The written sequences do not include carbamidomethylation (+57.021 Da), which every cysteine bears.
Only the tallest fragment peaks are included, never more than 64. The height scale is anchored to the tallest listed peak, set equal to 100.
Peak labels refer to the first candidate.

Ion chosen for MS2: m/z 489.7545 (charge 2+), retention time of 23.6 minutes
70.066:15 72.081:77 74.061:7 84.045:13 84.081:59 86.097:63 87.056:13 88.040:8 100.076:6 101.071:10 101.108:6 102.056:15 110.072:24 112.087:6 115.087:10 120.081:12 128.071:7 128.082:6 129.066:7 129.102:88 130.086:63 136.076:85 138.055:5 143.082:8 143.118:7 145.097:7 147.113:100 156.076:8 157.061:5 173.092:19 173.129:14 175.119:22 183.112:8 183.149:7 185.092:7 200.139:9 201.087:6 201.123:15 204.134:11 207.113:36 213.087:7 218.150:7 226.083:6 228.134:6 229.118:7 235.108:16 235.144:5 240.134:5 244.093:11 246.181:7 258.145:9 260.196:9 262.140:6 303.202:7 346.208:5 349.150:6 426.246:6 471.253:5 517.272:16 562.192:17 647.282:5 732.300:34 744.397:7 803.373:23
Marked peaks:
| m/z | ion |
|---|---|
| 147.11 | y1 |
| 129.10 | y1-H2O |
| 136.08 | immonium Y |
| 86.10 | immonium L/I |
| 130.09 | y1-NH3 |
| 84.08 | immonium K-NH3 |
| 207.11 | a2 |
| 517.27 | y5 |
| 235.11 | b2 |
| 87.06 | immonium N |
| 84.05 | immonium Q-NH3 |
| 101.07 | immonium Q |
| 258.15 | y2-NH3 |
| 744.40 | y7 |
| 349.15 | b3 |
| 101.11 | immonium K |
| 346.21 | y3 |
Candidate: YANIGNAQK (confidence 99%)
Mods: none
Formula: C42H67N13O14
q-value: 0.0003
Species: Caenorhabditis elegans
Observed mass: 977.494 Da

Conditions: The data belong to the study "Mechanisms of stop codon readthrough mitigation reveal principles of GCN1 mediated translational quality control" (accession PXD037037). Species listed for the study: Caenorhabditis elegans and Homo sapiens. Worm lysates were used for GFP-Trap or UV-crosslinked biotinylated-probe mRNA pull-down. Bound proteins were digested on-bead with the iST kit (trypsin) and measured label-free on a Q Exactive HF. The digest was prepared with trypsin. Instrument: Q Exactive HF (fragmentation by HCD).